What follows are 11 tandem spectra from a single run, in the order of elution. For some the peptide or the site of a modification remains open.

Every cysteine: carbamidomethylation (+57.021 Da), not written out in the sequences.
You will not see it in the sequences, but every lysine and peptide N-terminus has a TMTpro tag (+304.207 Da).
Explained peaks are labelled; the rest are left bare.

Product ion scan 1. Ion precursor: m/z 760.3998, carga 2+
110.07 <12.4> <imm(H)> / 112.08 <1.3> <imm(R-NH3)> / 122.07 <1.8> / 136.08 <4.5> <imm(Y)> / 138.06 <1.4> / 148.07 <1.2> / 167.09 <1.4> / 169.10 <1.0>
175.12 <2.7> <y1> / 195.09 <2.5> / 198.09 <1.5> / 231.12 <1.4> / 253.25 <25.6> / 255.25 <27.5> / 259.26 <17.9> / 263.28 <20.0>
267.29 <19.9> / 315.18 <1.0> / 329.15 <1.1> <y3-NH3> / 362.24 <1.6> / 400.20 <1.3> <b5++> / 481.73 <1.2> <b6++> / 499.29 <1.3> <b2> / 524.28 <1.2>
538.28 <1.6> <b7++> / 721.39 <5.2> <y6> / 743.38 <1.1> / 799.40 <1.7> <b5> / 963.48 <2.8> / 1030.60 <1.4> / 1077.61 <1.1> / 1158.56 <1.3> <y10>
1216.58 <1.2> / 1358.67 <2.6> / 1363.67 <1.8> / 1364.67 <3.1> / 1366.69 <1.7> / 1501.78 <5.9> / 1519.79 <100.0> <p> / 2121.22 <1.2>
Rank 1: GHGQDYLVGNR, 0.90
Elemental formula: C59[13C]7H103N19[15N]2O20 | Calculated mass: 1518.7864 Da | Precursor error: -0.9 ppm | Backbone bonds with an ion: 6 of 10

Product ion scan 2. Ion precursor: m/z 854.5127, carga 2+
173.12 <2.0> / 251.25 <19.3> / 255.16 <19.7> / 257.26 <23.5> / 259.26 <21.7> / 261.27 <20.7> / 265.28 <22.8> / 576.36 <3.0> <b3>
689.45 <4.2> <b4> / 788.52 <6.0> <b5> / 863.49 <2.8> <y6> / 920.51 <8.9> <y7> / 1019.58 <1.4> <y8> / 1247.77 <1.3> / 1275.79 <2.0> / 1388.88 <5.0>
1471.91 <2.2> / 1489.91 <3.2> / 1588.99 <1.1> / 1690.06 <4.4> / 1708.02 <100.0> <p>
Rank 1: VTALVGPNGSGK, 0.90
Elemental formula: C63[13C]14H132N16[15N]4O22 | Calculated mass: 1707.0176 Da | Precursor error: -4.0 ppm | Backbone bonds with an ion: 4 of 11

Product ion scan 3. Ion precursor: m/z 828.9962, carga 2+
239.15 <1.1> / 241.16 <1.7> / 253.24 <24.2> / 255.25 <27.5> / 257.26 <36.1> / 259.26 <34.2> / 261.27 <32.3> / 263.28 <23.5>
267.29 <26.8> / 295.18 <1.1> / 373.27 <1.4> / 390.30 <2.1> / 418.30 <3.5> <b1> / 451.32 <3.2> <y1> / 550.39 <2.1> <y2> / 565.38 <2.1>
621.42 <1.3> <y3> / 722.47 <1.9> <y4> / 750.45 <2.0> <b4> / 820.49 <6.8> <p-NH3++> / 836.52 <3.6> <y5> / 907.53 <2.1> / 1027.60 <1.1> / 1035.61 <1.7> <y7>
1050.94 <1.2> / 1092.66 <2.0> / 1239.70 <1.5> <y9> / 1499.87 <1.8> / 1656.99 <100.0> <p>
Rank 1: IFGQANTAVK, 0.90
Elemental formula: C63[13C]14H127N15[15N]4O20 | Calculated mass: 1655.9856 Da | Precursor error: -4.7 ppm | Backbone bonds with an ion: 8 of 9

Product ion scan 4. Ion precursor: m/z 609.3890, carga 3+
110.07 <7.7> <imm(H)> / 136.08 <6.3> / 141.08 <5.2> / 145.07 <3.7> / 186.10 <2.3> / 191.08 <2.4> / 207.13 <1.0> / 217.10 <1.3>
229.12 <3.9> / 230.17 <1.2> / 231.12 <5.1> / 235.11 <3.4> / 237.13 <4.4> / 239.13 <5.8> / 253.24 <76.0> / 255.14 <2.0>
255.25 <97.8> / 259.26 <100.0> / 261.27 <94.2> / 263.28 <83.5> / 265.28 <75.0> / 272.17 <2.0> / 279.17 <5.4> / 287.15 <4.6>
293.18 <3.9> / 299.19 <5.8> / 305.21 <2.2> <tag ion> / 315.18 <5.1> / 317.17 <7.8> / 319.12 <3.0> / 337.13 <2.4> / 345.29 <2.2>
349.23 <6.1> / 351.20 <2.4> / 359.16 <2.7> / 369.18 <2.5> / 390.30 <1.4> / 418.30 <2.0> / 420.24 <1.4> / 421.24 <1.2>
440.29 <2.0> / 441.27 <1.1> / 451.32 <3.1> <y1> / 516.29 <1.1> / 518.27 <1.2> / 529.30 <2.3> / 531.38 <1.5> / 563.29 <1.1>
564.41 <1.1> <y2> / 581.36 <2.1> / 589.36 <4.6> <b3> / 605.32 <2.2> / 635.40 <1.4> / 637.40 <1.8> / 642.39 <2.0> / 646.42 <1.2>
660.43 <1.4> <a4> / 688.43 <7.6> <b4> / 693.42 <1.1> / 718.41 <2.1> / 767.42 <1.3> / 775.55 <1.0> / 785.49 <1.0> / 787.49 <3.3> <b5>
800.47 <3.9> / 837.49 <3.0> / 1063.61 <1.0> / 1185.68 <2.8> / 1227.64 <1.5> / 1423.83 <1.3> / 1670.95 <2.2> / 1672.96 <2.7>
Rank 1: NLGVVVAPHALK, 0.55

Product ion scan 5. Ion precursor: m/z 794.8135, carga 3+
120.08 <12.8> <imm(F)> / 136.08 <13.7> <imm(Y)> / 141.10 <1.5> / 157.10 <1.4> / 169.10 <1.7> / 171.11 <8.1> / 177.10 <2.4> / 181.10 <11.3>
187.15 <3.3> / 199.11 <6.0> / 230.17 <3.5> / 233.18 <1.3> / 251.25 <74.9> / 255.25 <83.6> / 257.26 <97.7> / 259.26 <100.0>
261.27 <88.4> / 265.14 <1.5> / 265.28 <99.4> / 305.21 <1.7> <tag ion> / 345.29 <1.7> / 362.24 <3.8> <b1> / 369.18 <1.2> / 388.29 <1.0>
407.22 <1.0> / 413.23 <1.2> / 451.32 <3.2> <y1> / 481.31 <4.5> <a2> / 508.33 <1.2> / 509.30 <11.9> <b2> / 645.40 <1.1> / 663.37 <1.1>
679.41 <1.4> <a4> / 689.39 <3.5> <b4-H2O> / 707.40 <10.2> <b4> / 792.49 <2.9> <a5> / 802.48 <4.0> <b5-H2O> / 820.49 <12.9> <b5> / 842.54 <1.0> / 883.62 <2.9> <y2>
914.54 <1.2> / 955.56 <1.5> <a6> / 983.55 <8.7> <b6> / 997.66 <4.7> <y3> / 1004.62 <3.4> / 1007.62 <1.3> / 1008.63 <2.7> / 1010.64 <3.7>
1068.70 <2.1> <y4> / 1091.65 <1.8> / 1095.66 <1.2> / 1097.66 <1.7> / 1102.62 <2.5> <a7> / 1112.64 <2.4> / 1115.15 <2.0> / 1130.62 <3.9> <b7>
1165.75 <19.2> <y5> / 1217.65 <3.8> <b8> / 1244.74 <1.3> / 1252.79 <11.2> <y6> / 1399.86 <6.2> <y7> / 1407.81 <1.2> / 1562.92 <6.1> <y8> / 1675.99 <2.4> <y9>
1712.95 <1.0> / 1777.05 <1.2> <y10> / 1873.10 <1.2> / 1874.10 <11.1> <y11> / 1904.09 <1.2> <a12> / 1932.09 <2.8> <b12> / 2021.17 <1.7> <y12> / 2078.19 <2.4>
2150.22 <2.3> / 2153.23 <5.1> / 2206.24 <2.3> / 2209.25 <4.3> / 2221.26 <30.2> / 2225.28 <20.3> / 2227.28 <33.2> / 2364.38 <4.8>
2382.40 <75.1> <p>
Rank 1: GFPTIYFSPANKK, 0.90
Elemental formula: C95[13C]21H179N19[15N]6O27 | Calculated mass: 2381.3929 Da | Precursor error: +10.8 ppm | Backbone bonds with an ion: 12 of 12

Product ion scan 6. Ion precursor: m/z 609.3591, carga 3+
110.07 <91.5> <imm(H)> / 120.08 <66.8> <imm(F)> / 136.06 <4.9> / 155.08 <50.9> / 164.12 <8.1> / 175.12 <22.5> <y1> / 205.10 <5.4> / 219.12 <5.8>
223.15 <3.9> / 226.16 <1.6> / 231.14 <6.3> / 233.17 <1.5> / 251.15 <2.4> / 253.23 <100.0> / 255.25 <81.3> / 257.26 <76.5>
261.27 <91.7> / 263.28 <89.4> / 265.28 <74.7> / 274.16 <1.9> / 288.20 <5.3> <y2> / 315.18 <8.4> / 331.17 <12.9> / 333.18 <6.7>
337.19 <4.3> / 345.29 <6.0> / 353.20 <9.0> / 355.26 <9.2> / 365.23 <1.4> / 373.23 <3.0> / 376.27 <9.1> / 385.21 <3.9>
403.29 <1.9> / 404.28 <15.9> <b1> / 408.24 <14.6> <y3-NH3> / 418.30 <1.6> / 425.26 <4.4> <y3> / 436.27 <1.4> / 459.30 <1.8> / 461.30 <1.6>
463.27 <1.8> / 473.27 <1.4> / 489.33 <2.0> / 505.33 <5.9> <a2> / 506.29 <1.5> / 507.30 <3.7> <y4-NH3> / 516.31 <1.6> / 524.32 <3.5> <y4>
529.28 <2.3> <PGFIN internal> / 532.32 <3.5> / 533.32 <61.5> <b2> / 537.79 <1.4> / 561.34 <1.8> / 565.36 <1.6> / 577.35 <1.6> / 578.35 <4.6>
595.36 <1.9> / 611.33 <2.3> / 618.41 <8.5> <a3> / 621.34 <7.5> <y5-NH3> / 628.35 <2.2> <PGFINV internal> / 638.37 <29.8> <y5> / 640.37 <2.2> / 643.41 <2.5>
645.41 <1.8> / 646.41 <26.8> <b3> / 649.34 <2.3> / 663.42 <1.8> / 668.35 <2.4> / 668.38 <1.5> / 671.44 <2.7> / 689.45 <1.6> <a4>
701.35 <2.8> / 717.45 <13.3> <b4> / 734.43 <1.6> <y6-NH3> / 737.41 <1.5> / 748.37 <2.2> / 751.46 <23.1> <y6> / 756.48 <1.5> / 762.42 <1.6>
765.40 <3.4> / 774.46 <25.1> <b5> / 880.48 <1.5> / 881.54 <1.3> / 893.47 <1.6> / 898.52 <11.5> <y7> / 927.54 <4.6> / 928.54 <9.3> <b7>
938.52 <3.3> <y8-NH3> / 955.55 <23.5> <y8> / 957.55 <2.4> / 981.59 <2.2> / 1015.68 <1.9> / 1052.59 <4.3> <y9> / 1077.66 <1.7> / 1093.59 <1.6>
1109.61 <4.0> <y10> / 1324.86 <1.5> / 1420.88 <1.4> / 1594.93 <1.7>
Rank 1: VEIAGPGFINVHLR, 0.99
Elemental formula: C78[13C]7H137N21[15N]2O21 | Calculated mass: 1825.0535 Da | Precursor error: +1.1 ppm | Backbone bonds with an ion: 13 of 13

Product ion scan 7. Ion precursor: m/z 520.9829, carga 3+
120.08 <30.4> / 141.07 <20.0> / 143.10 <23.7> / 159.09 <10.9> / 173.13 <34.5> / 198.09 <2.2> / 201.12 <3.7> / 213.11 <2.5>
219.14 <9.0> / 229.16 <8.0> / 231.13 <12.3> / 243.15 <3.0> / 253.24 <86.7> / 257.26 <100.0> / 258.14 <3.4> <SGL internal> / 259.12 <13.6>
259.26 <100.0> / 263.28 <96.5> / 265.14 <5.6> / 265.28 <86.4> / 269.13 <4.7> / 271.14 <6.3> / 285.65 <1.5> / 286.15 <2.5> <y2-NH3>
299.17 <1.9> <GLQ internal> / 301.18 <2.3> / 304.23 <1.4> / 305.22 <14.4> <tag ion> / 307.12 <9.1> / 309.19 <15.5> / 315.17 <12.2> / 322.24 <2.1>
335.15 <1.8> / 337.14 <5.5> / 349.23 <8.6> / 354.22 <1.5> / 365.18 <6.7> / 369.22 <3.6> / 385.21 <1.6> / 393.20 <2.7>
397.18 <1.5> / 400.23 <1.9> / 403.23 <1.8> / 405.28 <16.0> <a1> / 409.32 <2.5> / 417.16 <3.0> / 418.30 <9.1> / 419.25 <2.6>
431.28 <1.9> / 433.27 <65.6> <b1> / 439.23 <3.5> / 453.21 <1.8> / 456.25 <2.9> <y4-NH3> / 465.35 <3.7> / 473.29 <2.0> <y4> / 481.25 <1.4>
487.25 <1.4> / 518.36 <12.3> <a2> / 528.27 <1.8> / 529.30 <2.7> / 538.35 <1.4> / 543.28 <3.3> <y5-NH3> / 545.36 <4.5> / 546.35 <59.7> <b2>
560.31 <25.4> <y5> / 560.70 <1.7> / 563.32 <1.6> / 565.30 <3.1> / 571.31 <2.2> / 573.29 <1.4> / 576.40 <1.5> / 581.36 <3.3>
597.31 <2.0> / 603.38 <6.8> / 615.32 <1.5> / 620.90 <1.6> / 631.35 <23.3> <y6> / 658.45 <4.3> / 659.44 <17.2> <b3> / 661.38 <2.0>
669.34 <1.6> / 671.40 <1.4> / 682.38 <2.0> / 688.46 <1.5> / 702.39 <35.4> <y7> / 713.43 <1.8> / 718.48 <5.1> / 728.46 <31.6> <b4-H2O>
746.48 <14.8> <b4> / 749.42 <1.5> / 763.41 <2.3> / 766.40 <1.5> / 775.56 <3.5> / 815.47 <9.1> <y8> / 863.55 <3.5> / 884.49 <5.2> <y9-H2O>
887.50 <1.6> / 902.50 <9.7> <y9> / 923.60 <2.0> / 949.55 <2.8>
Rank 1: QLLSLAASGLQR, 0.99
Elemental formula: C62[13C]7H122N18[15N]2O20 | Calculated mass: 1559.9320 Da | Precursor error: -3.3 ppm | Backbone bonds with an ion: 8 of 11

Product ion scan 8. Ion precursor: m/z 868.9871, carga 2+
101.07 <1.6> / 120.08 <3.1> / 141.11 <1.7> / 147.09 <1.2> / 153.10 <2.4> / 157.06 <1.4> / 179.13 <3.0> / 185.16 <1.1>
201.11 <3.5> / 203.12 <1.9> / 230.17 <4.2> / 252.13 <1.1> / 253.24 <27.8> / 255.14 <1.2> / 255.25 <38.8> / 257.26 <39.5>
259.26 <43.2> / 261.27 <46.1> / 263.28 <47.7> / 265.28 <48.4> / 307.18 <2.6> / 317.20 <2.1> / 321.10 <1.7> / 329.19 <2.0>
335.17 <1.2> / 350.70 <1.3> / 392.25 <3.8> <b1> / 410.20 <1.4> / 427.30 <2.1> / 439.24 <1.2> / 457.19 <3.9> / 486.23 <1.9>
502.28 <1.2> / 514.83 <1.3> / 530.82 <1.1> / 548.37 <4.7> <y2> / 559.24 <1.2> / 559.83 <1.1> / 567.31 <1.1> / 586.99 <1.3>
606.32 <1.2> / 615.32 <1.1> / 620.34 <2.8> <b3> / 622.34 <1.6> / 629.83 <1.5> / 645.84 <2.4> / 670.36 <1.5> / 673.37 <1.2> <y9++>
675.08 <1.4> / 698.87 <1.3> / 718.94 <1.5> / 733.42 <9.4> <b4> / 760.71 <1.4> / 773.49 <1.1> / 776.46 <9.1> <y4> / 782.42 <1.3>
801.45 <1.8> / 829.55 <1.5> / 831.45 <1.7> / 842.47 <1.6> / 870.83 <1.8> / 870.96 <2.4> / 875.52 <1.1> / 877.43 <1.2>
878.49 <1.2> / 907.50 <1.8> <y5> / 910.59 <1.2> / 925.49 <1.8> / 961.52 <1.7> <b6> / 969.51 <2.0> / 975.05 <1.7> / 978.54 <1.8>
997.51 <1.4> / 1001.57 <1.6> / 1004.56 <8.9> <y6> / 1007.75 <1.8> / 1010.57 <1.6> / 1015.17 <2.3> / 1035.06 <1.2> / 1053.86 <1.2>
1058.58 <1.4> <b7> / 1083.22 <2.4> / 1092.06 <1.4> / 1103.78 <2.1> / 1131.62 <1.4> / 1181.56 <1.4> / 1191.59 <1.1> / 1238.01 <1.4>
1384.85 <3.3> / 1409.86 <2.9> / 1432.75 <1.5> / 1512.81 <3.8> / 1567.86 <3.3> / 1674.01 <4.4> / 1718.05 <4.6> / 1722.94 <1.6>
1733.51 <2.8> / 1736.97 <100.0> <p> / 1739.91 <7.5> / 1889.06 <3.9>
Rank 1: SPMLPMPMPK, 0.90
Elemental formula: C66[13C]14H135N13[15N]4O18S3 | Calculated mass: 1735.9684 Da | Precursor error: -5.0 ppm | Backbone bonds with an ion: 7 of 9

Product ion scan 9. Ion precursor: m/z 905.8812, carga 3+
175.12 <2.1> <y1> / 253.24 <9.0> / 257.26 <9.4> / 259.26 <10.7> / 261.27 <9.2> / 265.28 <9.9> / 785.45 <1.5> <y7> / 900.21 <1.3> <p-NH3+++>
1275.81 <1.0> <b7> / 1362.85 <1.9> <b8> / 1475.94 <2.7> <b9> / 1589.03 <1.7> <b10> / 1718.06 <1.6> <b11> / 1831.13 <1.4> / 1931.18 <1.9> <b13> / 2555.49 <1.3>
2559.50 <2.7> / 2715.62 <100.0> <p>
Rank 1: SLKPGALSIIENVPTIEGLR, 0.90
Elemental formula: C110[13C]14H213N27[15N]4O35 | Calculated mass: 2714.6191 Da | Precursor error: +1.0 ppm | Backbone bonds with an ion: 7 of 19

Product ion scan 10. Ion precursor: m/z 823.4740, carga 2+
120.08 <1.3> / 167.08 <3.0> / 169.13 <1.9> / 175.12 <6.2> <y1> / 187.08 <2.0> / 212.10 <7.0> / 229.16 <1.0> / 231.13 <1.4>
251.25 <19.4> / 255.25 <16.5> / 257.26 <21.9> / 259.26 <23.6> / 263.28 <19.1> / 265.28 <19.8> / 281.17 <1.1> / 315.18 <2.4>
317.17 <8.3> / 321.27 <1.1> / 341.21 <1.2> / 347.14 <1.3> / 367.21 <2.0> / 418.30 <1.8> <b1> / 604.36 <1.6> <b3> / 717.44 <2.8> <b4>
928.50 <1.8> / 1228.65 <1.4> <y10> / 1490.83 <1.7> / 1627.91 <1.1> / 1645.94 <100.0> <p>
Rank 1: LGELPNWILMR, 0.45 / LGELLHQGRYR, 0.45

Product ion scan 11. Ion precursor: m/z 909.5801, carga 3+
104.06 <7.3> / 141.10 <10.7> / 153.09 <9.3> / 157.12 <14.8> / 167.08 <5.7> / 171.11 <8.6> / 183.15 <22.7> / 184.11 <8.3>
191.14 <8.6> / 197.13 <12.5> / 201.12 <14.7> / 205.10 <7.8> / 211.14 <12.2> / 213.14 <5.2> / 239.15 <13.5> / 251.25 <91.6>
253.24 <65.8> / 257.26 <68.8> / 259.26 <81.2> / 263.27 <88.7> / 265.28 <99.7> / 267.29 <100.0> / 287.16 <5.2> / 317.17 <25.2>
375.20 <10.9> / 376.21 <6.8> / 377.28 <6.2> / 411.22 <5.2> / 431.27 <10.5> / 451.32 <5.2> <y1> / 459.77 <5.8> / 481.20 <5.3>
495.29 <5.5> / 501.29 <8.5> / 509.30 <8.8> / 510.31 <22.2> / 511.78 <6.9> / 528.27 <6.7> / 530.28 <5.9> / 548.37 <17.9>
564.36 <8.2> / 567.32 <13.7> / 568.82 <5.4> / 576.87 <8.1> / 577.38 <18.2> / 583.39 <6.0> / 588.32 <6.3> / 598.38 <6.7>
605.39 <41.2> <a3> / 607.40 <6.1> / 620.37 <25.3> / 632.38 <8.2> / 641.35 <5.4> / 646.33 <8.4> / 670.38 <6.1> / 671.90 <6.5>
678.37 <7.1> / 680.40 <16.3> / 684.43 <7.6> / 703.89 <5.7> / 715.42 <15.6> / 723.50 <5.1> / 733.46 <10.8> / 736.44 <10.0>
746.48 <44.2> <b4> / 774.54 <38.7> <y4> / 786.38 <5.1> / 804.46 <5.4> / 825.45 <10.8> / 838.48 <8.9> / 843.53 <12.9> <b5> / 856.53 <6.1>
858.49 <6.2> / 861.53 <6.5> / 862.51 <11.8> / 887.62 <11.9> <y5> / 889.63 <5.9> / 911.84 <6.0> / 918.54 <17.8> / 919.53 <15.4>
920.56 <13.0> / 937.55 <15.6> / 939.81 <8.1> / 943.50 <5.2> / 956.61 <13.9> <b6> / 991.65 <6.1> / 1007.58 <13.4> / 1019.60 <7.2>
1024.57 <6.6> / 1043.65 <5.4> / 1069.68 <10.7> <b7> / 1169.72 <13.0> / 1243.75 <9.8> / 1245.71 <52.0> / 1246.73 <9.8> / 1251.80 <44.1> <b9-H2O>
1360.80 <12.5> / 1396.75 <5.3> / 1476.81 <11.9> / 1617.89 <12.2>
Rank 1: TINIPLLTVVELTQLPLLK, 0.90
Elemental formula: C116[13C]14H226N24[15N]4O33 | Calculated mass: 2725.7218 Da | Precursor error: -1.2 ppm | Backbone bonds with an ion: 7 of 18

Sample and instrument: Derived from Cricetulus griseus. Conditions of this sample: run type: fraction series; strain: CHO-K1 GS; material: cells; extract: tryptic peptides, high pH reversed-phase fraction; fraction: fraction 4. Proteins were subjected to digestion with trypsin. The instrument was timsTOF Pro.